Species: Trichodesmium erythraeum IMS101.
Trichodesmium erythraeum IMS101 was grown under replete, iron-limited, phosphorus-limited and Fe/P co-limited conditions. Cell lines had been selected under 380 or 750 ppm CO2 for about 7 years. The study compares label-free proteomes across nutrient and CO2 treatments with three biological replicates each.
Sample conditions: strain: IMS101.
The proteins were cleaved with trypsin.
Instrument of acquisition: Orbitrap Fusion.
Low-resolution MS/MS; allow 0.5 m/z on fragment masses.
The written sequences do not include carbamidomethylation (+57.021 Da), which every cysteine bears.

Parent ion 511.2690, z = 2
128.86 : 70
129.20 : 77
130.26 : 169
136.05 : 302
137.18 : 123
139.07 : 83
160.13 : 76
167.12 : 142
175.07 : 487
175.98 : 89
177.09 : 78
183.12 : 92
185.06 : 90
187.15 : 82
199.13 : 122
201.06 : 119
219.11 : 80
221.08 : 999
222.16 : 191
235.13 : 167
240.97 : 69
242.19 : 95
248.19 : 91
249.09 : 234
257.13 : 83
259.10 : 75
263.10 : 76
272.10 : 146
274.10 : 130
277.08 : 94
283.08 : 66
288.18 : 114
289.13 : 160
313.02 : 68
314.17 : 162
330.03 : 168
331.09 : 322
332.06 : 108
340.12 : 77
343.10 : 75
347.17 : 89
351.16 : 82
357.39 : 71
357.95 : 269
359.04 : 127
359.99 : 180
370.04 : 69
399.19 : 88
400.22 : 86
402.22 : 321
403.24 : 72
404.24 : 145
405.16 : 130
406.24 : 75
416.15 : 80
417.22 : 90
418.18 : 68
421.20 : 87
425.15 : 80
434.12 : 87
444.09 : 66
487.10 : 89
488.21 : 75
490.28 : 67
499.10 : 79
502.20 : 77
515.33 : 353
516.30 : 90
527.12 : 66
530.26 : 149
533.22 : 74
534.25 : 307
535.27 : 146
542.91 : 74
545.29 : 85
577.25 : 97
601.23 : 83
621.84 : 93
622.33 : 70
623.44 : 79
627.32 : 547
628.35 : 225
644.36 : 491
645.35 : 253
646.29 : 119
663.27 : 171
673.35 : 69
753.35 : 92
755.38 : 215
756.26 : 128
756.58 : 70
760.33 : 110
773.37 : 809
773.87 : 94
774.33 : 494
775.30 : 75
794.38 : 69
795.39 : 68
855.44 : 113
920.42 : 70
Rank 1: TFEEIINR (0.99)
Calculated mass: 1020.5240 Da | Explained intensity: 38% | Cleavages seen: 7 of 7 | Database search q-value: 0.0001 | Residues whose order the peaks leave open: none
Peaks accounted for: 221.08 = a2; 773.37 = y6; 627.32 = y5-NH3; 644.36 = y5; 175.07 = y1; 515.33 = y4; 402.22 = y3; 645.35 = y5 13C; 249.09 = b2; 628.35 = y5-NH3 13C; 755.38 = y6-H2O; 289.13 = y2; 272.10 = y2-NH3; 756.26 = y6-H2O 13C; 516.30 = y4 13C; 502.20 = prec-H2O^2+; 403.24 = y3 13C; 920.42 = y7